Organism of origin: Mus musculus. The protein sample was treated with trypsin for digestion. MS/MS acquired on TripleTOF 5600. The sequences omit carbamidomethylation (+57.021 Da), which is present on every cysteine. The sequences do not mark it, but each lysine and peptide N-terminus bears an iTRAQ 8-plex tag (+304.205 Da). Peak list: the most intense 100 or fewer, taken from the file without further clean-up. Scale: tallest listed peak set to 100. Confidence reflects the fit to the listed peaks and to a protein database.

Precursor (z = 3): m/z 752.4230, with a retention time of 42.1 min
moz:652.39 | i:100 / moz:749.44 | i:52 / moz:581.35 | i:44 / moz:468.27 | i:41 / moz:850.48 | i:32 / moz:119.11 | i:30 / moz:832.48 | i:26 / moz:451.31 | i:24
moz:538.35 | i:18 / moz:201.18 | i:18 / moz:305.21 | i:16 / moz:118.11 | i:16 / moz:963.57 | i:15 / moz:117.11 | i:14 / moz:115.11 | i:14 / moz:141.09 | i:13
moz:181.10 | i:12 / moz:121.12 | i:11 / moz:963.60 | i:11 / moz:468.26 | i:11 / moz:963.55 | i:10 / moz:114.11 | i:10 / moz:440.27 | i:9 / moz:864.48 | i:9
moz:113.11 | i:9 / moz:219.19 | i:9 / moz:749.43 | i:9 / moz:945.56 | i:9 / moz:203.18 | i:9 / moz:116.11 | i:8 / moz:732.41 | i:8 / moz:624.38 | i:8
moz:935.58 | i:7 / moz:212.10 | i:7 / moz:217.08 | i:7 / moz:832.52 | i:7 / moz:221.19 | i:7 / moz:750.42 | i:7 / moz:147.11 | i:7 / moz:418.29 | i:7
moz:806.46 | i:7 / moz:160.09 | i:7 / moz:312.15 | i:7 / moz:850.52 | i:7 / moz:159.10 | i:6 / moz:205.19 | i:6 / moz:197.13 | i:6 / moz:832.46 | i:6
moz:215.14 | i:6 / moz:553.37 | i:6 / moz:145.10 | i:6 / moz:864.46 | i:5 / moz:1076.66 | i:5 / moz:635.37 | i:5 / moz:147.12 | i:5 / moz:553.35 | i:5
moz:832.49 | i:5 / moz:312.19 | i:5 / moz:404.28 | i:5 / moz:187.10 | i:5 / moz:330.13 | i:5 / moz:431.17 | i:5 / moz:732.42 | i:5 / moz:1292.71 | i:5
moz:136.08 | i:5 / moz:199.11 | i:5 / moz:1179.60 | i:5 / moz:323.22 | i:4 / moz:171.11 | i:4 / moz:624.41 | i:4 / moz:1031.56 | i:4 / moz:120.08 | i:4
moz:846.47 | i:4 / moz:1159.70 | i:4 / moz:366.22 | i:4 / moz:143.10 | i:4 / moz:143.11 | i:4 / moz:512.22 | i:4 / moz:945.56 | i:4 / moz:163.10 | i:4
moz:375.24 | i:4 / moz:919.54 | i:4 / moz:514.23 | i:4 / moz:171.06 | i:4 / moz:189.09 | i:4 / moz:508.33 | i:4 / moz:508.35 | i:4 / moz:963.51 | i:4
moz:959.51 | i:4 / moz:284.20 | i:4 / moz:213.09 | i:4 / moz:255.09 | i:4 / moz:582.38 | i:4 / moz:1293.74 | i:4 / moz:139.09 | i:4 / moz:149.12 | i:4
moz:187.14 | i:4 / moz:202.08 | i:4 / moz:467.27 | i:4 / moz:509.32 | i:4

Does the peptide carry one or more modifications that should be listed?
No reportable modification.

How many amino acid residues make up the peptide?
Residues: 15.

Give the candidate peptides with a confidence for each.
{"YLAPTILTDVDPNSK": 0.99}

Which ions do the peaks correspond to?
113.11 → tag reporter
114.11 → tag reporter
115.11 → tag reporter
116.11 → tag reporter
117.11 → tag reporter
118.11 → tag reporter
119.11 → tag reporter
121.12 → tag reporter
136.08 → immonium Y
171.11 → int(PT-CO)
181.10 → int(PT-H2O)
189.09 → int(TD-CO)
199.11 → int(PT)
212.10 → int(PN)
213.09 → int(DP)
217.08 → int(TD)
305.21 → intact tag
312.15 → int(VDP)
330.13 → int(DVD)
366.22 → y4-H2O^2+
440.27 → a1
451.31 → y1
468.27 → b1
538.35 → y2
553.37 → a2
581.35 → b2
635.37 → y3-NH3
652.39 → b3
732.42 → y4-NH3
749.44 → b4
832.49 → b5-H2O
846.47 → y5-H2O
850.48 → b5
864.48 → y5
935.58 → a6
945.56 → b6-H2O
963.55 → y6
963.57 → b6
1076.66 → b7
1159.70 → b8-H2O
1179.60 → y8
1292.71 → b9

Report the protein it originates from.
Aldehyde dehydrogenase family 3 member A2 (Aldh3a2, P47740), residues 312 to 326 (not unique: other genes encoding it, 2).

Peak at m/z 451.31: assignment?
m/z 451.31 corresponds to y1, i.e. the last residue (K), charge 1+.

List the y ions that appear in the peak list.
y1, y2, y5, y6 and y8.